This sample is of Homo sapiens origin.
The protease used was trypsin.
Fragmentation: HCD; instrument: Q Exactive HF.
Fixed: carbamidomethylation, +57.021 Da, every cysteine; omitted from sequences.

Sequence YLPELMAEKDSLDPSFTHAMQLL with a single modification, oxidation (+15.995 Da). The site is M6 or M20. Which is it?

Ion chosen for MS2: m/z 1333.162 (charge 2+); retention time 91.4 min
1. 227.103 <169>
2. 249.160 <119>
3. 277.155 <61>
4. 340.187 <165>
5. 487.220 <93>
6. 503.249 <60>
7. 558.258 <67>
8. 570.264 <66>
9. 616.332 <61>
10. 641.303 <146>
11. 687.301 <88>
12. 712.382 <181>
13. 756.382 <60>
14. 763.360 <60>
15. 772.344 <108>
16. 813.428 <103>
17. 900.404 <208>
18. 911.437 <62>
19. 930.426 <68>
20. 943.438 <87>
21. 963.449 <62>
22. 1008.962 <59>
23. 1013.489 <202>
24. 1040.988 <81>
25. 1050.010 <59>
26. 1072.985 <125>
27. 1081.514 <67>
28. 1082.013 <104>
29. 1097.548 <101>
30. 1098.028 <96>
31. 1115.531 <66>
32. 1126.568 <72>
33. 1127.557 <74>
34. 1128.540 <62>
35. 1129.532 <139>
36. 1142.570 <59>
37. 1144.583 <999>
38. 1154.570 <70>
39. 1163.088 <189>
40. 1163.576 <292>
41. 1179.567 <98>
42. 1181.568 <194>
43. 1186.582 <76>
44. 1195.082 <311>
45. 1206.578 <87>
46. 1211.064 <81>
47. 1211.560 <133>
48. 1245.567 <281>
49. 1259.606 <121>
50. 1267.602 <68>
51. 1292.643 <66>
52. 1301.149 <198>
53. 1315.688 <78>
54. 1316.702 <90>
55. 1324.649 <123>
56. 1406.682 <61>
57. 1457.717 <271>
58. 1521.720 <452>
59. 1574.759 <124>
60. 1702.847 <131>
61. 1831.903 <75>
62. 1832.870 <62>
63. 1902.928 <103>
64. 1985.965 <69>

Result: site M6, YLPELM(ox)AEKDSLDPSFTHAMQLL. Ion evidence (y6 at 712.382, y10 at 1144.583 and b13 at 1521.720) fits M6, not M20.

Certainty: near certain, 99%
Peak identities: 227.103: int(PE) | 249.160: a2 | 277.155: b2 | 340.187: int(LPE) | 487.220: int(PELM(ox)) | 503.249: b4 | 558.258: int(PELM(ox)A) | 570.264: int(PSFTH) | 616.332: b5 | 641.303: int(PSFTHA) | 687.301: int(PELM(ox)AE) | 712.382: y6 | 763.360: b6 | 813.428: y7 | 943.438: y17-NH3 2+ | 963.449: b8 | 1072.985: b19-NH3 2+ | 1081.514: b19 2+ | 1082.013: y19 2+ | 1126.568: y10-H2O | 1127.557: y10-NH3 | 1142.570: b10-CH4SO | 1144.583: y10 | 1186.582: y21-NH3 2+ | 1195.082: y21 2+ | 1206.578: b10 | 1211.064: b21 2+ | 1211.560: b21 2+ isotope | 1259.606: y11 | 1267.602: b22 2+ | 1301.149: parent-CH4SO 2+ | 1324.649: parent-NH3 2+ | 1406.682: b12 | 1457.717: b13-CH4SO | 1521.720: b13 | 1574.759: y14 | 1702.847: y15 | 1831.903: y16 | 1902.928: y17 | 1985.965: y18-CH4SO